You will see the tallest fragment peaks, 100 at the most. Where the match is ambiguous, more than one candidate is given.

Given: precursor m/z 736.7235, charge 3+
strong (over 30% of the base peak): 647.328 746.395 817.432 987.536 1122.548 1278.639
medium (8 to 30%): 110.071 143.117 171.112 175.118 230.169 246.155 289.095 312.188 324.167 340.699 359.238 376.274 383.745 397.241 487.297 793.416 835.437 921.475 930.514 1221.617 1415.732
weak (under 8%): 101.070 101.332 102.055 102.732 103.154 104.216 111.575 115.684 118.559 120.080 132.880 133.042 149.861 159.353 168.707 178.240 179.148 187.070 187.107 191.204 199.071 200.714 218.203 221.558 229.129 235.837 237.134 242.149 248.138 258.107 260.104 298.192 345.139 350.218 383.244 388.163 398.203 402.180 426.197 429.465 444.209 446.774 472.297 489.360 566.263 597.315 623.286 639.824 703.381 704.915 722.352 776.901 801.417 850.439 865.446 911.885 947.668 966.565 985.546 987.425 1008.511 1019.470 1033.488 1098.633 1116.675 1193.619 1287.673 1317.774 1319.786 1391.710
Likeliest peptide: AGESVLVHGASGGVGLAVC(cam)QIAR, 0.99
Modified residues: carbamidomethylation on C19
Formula: C93H158N30O30S
Mass error: +0.3 ppm
Bonds covered: 18 of 22
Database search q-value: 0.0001
From protein: Enoyl reductase (ER) domain-containing protein (CRYZ, A0ABI7XTE9)
Location: 169-191
Precursor neutral mass: 2207.149 Da
Order taken from the database: A1-E3, L6-V7
Annotation: 175.12: y1 | 246.16: y2 | 359.24: y3 | 487.30: y4 | 647.33: y5 | 324.17: y5 2+ | 746.40: y6 | 817.43: y7 | 930.51: y8 | 987.54: y9 | 1287.67: y13 | 1415.73: y15 | 776.90: y16 2+ | 258.11: b3 | 345.14: b4 | 444.21: b5 | 793.42: b8 | 850.44: b9 | 921.48: b10 | 1008.51: b11 | 1122.55: b13 | 1221.62: b14 | 1278.64: b15 | 639.82: b15 2+ | 1391.71: b16 | 229.13: y2-NH3 | 426.20: b5-H2O | 101.07: a2 | 1193.62: a14 | 143.12: int GL-CO | 171.11: int GL | 187.07: int GE | 187.11: int SV | 237.13: int VH | 242.15: int QI | 260.10: int VC(cam) | 289.10: int C(cam)Q | 350.22: int LVH | 388.16: int VC(cam)Q | 402.18: int C(cam)QI | 102.06: imm(E) | 110.07: imm(H) | 133.04: imm(C(cam))

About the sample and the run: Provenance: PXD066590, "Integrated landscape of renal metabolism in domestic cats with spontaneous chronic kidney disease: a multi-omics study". Sample organism: Felis catus. Experimental condition: material: kidney cortex. The sample was digested using trypsin. Mass spectrometer used: Orbitrap Fusion Lumos.